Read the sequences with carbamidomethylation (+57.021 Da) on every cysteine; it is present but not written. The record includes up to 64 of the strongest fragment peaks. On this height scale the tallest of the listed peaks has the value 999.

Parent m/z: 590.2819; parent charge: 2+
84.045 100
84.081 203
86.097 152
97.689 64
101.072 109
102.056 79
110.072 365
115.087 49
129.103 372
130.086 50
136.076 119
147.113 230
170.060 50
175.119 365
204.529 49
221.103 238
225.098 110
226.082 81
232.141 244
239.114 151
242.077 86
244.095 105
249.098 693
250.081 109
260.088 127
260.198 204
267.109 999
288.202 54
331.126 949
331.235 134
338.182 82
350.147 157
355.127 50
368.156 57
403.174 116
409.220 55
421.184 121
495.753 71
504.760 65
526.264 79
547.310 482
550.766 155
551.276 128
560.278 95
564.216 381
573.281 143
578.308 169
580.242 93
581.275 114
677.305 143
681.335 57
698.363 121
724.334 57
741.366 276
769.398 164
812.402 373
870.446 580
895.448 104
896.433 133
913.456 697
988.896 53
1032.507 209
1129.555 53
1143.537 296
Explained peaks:
175.12 → y1+
578.31 → y4+
741.37 → y5+
812.40 → y6+
913.46 → y7+
267.11 → b2+
368.16 → b3+
895.45 → y7-H2O+
896.43 → y7-NH3+
1032.51 → y8-H2O+
249.10 → b2-H2O+
350.15 → b3-H2O+
421.18 → b4-H2O+
102.06 → a1+
239.11 → a2+
581.28 → precursor-H2O++
84.05 → imm(E-H2O)
110.07 → imm(H)
136.08 → imm(Y)
Possible sequences:
  EHTAYTMK[+43.0058]R, probability 80%
Neutral mass: 1178.549 Da

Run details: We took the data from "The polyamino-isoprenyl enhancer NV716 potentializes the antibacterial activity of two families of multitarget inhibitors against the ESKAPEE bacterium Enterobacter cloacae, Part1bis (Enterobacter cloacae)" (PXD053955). The sample under study is from Enterobacter cloacae. The sample: strain: ATCC 23355; material: cell lysate; extract: streptavidin enrichment of click-labelled proteins. The proteins underwent trypsin digestion. Data acquired on Q Exactive Plus. The software merged each recognised isotope cluster into one peak at charge 1.